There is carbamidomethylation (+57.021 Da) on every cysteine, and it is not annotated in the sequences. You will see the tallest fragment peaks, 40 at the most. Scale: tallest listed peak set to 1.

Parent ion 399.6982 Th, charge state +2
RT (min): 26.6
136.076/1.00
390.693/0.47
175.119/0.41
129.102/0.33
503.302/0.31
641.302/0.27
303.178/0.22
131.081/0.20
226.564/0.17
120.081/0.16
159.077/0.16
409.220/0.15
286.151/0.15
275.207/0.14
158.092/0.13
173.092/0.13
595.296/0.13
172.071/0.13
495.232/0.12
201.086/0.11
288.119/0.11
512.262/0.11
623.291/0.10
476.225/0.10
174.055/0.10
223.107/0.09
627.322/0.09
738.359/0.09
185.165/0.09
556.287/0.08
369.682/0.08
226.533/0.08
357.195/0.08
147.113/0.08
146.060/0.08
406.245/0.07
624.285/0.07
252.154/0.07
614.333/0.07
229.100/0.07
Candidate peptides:
- GNAFAYR 90%
Modified residues: none
Precursor error: -0.2 ppm
Explained intensity: 40%
Protein: CRISPR-associated protein, Cmr2 family (Ferpe_1536, H9UDL1)
Residues: 235-241
Protein's organism: Fervidobacterium pennivorans
Marked peaks: 136.076 imm. Y, 390.693 precursor-18(2+), 175.119 y1, 120.081 imm. F, 409.220 y3, 158.092 y1-17, 172.071 b2, 627.322 y5, 556.287 y4

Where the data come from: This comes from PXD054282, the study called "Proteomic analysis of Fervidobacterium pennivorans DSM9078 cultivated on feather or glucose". Sample origin: Fervidobacterium pennivorans DSM 9078. The sample: strain: DSM 9078; genome: CP003260. enzyme=trypsin. Spectra from Orbitrap Exploris 480.